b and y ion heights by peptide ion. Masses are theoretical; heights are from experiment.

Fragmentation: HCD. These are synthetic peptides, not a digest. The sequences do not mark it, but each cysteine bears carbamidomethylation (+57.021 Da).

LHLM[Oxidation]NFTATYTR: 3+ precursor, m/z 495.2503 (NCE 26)
175.12 4 y1
220.12 1 y3++
251.15 22 b2
270.64 5 y4++
276.17 7 y2
313.16 7 b5++
364.23 9 b3
386.69 7 b6++
430.22 1 y7++
437.22 18 b7++
439.23 31 y3
511.27 13 b4
540.28 59 y4
611.31 100 y5
625.31 58 b5
712.36 62 y6
772.38 18 b6
859.43 1 y7
873.43 4 b7
944.47 4 b8

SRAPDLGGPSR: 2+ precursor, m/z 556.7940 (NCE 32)
175.12 19 y1
244.14 22 b2
315.18 12 b3
359.20 3 y3
377.70 2 b8++
399.71 15 y8++
412.23 1 b4
416.23 4 y4
426.22 2 b9++
435.23 7 y9++
469.74 1 b10++
473.25 12 y5
513.28 4 y10++
527.26 94 b5
586.33 100 y6
640.34 7 b6
697.36 7 b7
701.36 5 y7
754.38 17 b8
798.41 28 y8
851.44 1 b9
869.45 27 y9
938.47 6 b10

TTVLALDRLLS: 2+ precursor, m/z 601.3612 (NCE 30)
106.05 8 y1
203.10 39 b2
219.13 13 y2
302.17 32 b3
415.26 11 b4
435.76 19 b8++
450.78 2 y8++
486.29 7 b5
488.32 9 y4
603.35 28 y5
716.43 51 y6
787.47 100 y7
870.50 17 b8
900.55 75 y8
983.59 32 b9
999.62 32 y9
1100.67 2 y10

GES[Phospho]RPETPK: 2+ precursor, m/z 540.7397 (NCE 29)
147.11 6 y1
187.07 4 b2
244.17 100 y2
345.21 25 y3
354.07 2 b3
364.21 10 y6++
447.71 18 y7++
467.69 3 b8++
510.17 11 b4
571.31 20 y5
727.41 7 y6
736.27 7 b6
837.31 23 b7

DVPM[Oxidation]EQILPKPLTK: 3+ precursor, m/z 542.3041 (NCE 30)
147.11 8 y1
215.10 23 b2
248.16 8 y2
342.23 15 y6++
398.77 2 y7++
458.30 34 y4
583.86 6 y10++
586.39 3 y5
657.38 16 y11++
683.45 76 y6
705.90 100 y12++
796.53 15 y7
909.61 6 y8
1037.67 3 y9
1166.71 8 y10

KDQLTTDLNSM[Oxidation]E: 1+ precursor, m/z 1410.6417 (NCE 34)
244.13 17 b2
295.10 10 y2
372.19 14 b3
382.13 11 y3
485.27 29 b4
496.17 7 y4
586.32 28 b5
609.25 5 y5
687.37 26 b6
802.39 100 b7
915.48 56 b8
926.38 4 y8
1029.52 36 b9
1116.55 13 b10
1263.59 5 b11

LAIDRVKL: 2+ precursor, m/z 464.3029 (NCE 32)
132.10 8 y1
185.13 33 b2
260.20 8 y2
315.70 2 y5++
372.24 13 y6++
398.76 2 b7++
407.76 21 y7++
515.37 15 y4
569.34 9 b5
630.39 48 y5
668.41 5 b6
743.48 100 y6
796.50 10 b7
814.51 89 y7